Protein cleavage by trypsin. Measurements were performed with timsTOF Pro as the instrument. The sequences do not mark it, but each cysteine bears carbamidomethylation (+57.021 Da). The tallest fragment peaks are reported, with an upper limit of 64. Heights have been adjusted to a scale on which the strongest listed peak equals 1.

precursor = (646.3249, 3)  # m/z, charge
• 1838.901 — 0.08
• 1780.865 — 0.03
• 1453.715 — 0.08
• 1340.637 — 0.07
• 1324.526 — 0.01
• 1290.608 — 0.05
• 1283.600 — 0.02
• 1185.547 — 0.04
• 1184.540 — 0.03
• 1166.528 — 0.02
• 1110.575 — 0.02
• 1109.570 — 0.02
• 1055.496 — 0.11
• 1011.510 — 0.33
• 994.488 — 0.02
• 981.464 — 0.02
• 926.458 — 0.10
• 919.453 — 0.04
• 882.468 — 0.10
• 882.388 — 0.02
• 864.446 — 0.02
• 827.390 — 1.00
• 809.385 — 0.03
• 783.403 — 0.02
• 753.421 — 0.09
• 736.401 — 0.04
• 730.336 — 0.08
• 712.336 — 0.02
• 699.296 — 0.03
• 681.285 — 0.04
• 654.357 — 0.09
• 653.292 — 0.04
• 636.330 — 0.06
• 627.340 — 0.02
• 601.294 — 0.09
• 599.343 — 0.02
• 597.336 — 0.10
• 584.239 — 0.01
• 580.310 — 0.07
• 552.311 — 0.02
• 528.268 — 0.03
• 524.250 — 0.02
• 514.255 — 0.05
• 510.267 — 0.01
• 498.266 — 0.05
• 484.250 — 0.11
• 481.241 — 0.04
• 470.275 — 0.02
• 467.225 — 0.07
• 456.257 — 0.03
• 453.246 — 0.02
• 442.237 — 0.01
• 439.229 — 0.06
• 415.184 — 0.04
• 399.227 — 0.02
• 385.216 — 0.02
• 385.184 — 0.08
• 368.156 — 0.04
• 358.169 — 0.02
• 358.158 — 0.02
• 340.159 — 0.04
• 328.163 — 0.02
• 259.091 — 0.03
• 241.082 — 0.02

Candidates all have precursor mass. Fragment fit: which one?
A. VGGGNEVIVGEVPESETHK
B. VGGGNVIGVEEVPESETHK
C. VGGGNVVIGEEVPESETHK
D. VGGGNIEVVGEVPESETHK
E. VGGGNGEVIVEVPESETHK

Option B.

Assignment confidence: 99%
Marked peaks:
241.082,internal-EE-H2O
259.091,internal-EE
328.163,internal-GGNV
358.158,internal-VEE
368.156,b5-NH3
385.184,b5
385.216,y3
415.184,internal-GVEE
456.257,a6
467.225,b6-NH3
484.250,b6
514.255,y4
580.310,b7-NH3
597.336,b7
601.294,y5
654.357,b8
681.285,internal-PESETH
730.336,y6
736.401,b9-NH3
753.421,b9
809.385,y7-H2O
827.390,y7
864.446,b10-H2O
882.468,b10
919.453,y18++
926.458,y8
994.488,b11-NH3
1011.510,b11
1055.496,y9
1110.575,b12
1166.528,y10-H2O
1184.540,y10
1185.547,y10 M+1
1283.600,y11
1340.637,y12
1453.715,y13
1780.865,y17